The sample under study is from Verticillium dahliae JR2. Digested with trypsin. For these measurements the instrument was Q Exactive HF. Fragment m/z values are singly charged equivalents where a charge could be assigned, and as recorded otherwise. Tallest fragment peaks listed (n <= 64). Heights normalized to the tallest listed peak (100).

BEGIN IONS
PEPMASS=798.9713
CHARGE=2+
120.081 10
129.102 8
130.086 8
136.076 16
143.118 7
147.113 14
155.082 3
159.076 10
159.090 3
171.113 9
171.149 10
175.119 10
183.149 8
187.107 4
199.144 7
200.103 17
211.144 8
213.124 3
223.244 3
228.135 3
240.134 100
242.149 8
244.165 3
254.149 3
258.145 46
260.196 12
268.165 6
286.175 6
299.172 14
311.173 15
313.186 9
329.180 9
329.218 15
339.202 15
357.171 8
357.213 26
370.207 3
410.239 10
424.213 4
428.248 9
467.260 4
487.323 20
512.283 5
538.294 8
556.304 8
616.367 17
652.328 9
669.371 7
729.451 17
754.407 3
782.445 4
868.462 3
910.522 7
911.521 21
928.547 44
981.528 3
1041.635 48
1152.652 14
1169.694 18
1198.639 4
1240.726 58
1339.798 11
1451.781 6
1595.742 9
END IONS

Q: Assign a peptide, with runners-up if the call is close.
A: ASVVAQIQALENLLK
Estimated probability: 99%

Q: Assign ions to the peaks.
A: 129.102 -> y(1)-H2O, 130.086 -> y(1)-NH3, 143.118 -> int(VA-CO), 147.113 -> y(1), 159.076 -> b(2), 171.113 -> int(VA), 171.149 -> int(VV-CO), 187.107 -> int(SV), 199.144 -> int(VV), 200.103 -> int(AQ), 228.135 -> int(NL), 240.134 -> b(3)-H2O, 242.149 -> int(QI), 258.145 -> b(3), 260.196 -> y(2), 268.165 -> int(SVV-H2O), 286.175 -> int(SVV), 299.172 -> int(VAQ), 313.186 -> int(AQI), 329.218 -> a(4), 339.202 -> b(4)-H2O, 357.213 -> b(4), 370.207 -> int(QIQ), 410.239 -> b(5)-H2O, 428.248 -> b(5), 487.323 -> y(4), 538.294 -> b(6)-H2O, 556.304 -> b(6), 616.367 -> y(5), 729.451 -> y(6), 911.521 -> y(8)-NH3, 928.547 -> y(8), 1041.635 -> y(9), 1152.652 -> y(10)-NH3, 1169.694 -> y(10), 1240.726 -> y(11), 1339.798 -> y(12)

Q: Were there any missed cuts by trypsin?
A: Missed sites: 0.